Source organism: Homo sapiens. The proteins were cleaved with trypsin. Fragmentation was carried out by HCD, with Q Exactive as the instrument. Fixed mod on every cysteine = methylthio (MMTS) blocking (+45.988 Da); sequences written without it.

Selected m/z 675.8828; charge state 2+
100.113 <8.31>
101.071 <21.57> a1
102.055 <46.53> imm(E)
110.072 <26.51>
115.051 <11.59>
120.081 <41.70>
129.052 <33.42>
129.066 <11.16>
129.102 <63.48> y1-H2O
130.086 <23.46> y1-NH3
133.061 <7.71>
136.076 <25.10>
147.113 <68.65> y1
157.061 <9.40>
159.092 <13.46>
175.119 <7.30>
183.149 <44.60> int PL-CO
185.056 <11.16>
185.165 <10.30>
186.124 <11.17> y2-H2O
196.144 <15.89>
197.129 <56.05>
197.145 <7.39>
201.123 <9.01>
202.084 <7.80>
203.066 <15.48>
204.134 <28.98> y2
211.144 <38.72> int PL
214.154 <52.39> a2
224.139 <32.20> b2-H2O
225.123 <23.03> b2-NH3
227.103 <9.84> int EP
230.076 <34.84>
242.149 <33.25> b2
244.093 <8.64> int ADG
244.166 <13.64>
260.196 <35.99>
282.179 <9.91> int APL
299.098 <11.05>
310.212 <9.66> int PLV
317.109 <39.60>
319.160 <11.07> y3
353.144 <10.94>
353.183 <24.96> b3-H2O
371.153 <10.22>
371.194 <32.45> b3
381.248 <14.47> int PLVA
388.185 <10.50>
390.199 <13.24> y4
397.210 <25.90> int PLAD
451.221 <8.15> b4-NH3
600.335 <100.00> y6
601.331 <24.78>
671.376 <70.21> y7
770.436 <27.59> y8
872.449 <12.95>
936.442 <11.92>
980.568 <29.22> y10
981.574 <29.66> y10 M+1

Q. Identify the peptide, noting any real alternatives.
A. QLEPLVAPLADGK
Assignment confidence: very high, 99%
Lower-ranked matches: none in contention

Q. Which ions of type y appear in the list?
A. y1, y2, y3, y4, y6, y7, y8 and y10.